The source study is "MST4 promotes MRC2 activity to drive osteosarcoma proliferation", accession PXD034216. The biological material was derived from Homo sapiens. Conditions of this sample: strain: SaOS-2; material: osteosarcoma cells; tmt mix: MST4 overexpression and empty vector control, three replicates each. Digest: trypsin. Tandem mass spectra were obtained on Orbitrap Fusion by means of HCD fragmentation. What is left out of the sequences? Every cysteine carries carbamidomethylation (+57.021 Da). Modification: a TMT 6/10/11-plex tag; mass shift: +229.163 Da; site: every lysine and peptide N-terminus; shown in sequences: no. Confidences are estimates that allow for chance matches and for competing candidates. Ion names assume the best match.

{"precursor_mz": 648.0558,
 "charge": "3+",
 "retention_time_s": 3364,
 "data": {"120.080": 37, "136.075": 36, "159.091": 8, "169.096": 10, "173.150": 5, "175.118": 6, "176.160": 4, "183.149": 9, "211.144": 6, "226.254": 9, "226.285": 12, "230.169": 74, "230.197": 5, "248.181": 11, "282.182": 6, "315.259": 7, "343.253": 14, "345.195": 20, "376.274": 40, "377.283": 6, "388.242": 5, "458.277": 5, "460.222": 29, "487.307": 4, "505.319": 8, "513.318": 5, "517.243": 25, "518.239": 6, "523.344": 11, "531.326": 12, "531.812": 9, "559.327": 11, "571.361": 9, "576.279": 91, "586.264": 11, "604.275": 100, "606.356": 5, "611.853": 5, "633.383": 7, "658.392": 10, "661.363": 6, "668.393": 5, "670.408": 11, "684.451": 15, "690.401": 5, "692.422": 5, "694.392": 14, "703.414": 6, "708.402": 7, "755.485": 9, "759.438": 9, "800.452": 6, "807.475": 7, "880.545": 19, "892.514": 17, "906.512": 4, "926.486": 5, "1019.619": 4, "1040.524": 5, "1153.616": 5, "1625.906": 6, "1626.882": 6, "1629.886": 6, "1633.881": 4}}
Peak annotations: 376.274 [y1 +K]; 523.344 [y2 +F]; 670.408 [y3 +F]; 880.545 [y5 +PL]; 692.422 [y9^2]; 800.452 [y11^2 +SE]; 343.253 [b1 +L]; 559.327 [b3 +SE]; 658.392 [b4 +V]; 759.438 [b5 +T]; 906.512 [b6 +F]; 531.812 [b7^2 +R]; 1019.619 [y6-17]; 315.259 [a1]; 531.326 [a3]; 120.080 [immonium F]; 230.169 [intact tag]
Sequence: LSEVTFRPLFFK [99%]
Elemental formula: C89[13C]8H150N18[15N]2O21 | Calculated mass: 1941.1494 Da | Mass error: -1.9 ppm | Source protein: HEAT repeat-containing protein 1 (HEATR1, Q9H583) | Residues: 1907-1918 | Taxon: Homo sapiens | Neutral mass: 1941.146 Da | Order not fixed by the main ion series: S2-E3, P8-L9